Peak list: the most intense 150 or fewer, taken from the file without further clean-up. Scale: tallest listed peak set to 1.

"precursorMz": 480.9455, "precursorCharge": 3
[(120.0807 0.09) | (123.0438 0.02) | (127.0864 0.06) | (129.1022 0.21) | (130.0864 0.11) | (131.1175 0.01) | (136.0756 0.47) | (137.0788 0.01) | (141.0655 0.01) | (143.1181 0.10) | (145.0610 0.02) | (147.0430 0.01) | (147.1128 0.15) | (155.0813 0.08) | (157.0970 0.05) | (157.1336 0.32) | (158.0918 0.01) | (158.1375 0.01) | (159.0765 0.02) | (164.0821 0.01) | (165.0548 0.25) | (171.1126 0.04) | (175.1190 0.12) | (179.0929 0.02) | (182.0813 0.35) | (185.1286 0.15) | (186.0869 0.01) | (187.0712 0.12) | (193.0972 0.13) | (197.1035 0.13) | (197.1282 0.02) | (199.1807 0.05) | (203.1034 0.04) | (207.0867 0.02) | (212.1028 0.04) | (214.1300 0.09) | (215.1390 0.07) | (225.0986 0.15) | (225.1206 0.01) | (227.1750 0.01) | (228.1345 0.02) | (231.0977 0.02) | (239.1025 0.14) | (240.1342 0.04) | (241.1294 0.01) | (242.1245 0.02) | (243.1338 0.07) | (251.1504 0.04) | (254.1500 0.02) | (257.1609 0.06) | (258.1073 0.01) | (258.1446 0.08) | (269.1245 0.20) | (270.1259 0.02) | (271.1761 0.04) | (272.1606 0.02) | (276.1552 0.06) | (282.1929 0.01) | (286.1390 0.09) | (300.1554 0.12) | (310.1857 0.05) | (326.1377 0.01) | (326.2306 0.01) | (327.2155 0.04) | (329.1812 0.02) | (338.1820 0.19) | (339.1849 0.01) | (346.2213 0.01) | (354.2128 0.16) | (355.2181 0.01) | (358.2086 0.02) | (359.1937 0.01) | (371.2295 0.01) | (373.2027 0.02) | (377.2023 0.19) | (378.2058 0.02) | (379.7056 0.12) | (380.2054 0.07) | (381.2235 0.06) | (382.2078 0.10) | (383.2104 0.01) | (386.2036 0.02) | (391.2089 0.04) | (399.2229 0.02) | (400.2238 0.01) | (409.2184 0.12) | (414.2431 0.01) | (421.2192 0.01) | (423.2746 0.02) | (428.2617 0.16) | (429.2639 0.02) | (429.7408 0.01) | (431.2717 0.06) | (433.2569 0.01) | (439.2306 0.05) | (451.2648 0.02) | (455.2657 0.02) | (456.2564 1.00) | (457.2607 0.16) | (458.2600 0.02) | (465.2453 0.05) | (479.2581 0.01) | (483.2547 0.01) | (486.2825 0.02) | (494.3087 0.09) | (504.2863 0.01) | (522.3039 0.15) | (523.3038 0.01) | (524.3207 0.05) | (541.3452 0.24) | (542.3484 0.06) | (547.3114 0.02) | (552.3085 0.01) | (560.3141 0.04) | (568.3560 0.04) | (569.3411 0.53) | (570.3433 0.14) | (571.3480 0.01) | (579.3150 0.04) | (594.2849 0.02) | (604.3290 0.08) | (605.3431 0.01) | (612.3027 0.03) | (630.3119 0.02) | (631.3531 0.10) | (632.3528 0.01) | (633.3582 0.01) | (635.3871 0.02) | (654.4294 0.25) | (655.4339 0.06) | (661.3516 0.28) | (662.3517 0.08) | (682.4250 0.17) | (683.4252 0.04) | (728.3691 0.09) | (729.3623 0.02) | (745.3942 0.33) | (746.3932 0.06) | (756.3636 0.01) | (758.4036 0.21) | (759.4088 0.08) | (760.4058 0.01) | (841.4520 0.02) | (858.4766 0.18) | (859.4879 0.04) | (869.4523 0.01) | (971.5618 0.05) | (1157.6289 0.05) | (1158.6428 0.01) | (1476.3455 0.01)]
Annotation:
ion	m/z
y1	175.1190
y3	431.2717
y4	560.3141
y5	631.3531
y6	745.3942
y6++	373.2027
y7	858.4766
y7++	429.7408
y8	971.5618
y8++	486.2825
y10	1157.6289
y10++	579.3150
b2	185.1286
y1-NH3	158.0918
y3-NH3	414.2431
y6-NH3	728.3691
y7-NH3	841.4520
a2	157.1336
a2 isotope	158.1375
y5 isotope	632.3528
y6 isotope	746.3932
Interpretation: LAVGELINAEQKR, 99%
Mods: none; Elemental formula: C62H109N19O20; Share of listed intensity explained: 15%; Bonds covered: 9 of 12; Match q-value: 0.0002; Species: Treponema denticola; Neutral mass: 1439.815 Da
Further peaks fit a co-eluting peptide: GRIEILPGGGITEK, 3+, precursor 480.61. Ions: y1 147.1128, b2 214.1300, y2 276.1552, b3 327.2155, y3 377.2023, b4 456.2564, y5 547.3114, b5 569.3411, y6 604.3290, y7 661.3516, b6 682.4250, y8 758.4036

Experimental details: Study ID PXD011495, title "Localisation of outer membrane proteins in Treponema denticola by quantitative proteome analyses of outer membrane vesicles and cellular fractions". Taxon: Treponema denticola ATCC 35405. Label-free proteomics of Treponema denticola outer membrane vesicles and cellular fractions to localise outer membrane proteins and lipoproteins. Whole cell samples are compared with other fractions across replicates. Experimental condition: strain: ATCC 35405. Proteolysis was carried out with trypsin. The instrument was Q Exactive.